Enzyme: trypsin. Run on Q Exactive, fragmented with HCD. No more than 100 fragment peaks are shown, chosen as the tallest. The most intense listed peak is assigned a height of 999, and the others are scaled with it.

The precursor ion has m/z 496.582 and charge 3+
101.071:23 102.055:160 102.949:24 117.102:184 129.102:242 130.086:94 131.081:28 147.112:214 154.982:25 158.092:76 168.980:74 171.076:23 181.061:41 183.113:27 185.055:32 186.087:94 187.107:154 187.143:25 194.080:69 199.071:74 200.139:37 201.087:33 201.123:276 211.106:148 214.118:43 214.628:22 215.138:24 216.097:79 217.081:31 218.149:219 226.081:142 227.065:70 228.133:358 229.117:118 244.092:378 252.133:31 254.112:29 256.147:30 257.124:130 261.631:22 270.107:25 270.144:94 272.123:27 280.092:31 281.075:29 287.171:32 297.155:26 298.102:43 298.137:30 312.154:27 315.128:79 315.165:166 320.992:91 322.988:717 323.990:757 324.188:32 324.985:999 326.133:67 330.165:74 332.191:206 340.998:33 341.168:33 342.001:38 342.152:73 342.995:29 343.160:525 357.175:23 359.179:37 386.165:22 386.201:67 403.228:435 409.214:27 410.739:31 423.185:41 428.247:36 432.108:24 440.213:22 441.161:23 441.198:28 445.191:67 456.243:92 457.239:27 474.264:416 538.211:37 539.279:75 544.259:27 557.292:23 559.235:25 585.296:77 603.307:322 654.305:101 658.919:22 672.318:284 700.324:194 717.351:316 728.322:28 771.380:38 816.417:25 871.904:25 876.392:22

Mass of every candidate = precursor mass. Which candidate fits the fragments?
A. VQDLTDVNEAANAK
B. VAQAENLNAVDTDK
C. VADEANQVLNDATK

Option A, VQDLTDVNEAANAK. Ion matches (b and y): 15 for A, 1 for B and 2 for C.

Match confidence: 0.99
Fragment matches: 101.07 is immonium Q, 102.06 is immonium E, 129.10 is y1-H2O, 130.09 is y1-NH3, 147.11 is y1, 158.09 is internal AN-CO, 186.09 is internal AN, 187.14 is internal LT-CO, 199.07 is internal TD-H2O, 200.14 is a2, 201.09 is internal EA, 201.12 is y2-NH3, 211.11 is b2-NH3, 214.12 is internal VN, 215.14 is internal LT, 216.10 is internal QD-CO, 217.08 is internal TD, 218.15 is y2, 228.13 is b2, 229.12 is internal DL, 244.09 is internal QD, 254.11 is internal EAA-H2O, 257.12 is internal AAN, 272.12 is internal EAA, 312.15 is internal DLT-H2O, 315.13 is internal NEA, 315.17 is a3, 326.13 is b3-NH3, 330.17 is internal DLT, 332.19 is y3, 343.16 is b3, 357.18 is internal QDL, 359.18 is y7++, 386.17 is internal NEAA, 386.20 is y4-NH3, 403.23 is y4, 428.25 is a4, 445.19 is internal DLTD, 456.24 is b4, 457.24 is y5-NH3, 474.26 is y5, 539.28 is b5-H2O, 557.29 is b5, 585.30 is y6-H2O, 603.31 is y6, 654.31 is b6-H2O, 672.32 is b6, 700.32 is y7-NH3, 717.35 is y7, 771.38 is b7, 816.42 is y8